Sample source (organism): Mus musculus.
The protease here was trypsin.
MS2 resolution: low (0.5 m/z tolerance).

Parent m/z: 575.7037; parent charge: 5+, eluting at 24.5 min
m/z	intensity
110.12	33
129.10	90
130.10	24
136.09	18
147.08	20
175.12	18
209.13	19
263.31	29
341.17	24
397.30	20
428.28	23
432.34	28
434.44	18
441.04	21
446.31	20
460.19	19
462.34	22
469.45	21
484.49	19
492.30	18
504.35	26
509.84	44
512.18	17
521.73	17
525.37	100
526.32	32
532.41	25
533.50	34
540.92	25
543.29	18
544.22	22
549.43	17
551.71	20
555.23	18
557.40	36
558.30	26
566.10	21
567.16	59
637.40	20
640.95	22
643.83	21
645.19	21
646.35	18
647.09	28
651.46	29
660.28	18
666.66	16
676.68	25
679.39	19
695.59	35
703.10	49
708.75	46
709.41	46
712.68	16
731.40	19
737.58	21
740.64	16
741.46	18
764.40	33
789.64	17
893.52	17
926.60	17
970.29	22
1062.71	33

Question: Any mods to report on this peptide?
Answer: The answer is yes: carbamidomethylation on C16.

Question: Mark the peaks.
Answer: 110.12: imm(H), 129.10: y1-H2O, 147.08: y1, 263.31: y5^2, 341.17: y3, 428.28: y4, 441.04: b8^2, 469.45: b9^2 or y9^2, 525.37: y5, 526.32: y5 iso1, 533.50: b10^2, 647.09: y18^3 or b18^3, 651.46: b6, 708.75: b20^3, 789.64: b15^2, 1062.71: b20^2

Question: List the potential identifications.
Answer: GKPRPDKTGKESAKPC[+57.0215]EAEGILPSHGK
Estimated confidence: 0.99

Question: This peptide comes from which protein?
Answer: NADH:ubiquinone oxidoreductase core subunit V3 (Ndufv3, Q3U422), residues 268 to 294.

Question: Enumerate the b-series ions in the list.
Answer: b6, b8, b10, b15 and b20.